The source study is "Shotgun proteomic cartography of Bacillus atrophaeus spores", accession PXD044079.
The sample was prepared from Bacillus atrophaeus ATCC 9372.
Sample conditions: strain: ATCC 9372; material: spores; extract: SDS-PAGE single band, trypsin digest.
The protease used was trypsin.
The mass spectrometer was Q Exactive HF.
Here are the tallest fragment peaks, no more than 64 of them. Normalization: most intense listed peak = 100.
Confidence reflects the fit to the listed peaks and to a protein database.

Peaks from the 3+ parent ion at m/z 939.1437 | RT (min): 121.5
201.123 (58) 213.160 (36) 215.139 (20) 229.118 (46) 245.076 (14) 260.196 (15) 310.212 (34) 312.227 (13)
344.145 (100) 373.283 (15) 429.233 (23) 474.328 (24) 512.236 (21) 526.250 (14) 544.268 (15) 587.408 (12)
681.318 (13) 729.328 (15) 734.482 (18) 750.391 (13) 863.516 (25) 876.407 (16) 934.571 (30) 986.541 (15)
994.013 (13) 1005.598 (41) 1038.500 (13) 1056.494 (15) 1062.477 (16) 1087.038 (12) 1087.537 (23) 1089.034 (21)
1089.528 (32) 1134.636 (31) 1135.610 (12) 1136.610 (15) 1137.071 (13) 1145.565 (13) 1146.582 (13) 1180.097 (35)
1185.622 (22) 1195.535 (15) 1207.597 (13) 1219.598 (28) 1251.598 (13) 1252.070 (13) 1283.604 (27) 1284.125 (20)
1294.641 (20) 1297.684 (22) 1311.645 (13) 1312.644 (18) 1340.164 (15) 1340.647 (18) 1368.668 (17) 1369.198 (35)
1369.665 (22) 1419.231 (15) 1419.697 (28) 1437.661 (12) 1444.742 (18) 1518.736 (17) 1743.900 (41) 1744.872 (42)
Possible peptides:
1. VEDISVADDKPAMFYEAAEFITLIK (prob. 99%)
Chemical formula: C129H199N27O41S
Precursor mass error: +2.0 ppm
Share of listed intensity explained: 45%
Bond coverage: 17 of 24
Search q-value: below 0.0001
Source protein: Enzyme involved in biofilm formation (BATR1942_13405, A0ABM5M0D0)
Position in protein: 267-291
Taxon: Bacillus atrophaeus
Measured neutral mass: 2814.409 Da
Order not shown by the fragments: V1-E2, A7-D8, D9-K10, P11-F14, I24-K25
Interpreted peaks:
* 201.123 = a2
* 215.139 = int IT
* 229.118 = b2
* 245.076 = int ED
* 260.196 = y2
* 344.145 = b3
* 373.283 = y3
* 474.328 = y4
* 526.250 = b5-H2O
* 544.268 = b5
* 587.408 = y5
* 734.482 = y6
* 863.516 = y7
* 934.571 = y8
* 994.013 = y17++
* 1005.598 = y9
* 1087.038 = y19++
* 1087.537 = y19++ isotope
* 1134.636 = y10
* 1180.097 = y21++
* 1297.684 = y11
* 1518.736 = b14
* 1743.900 = y15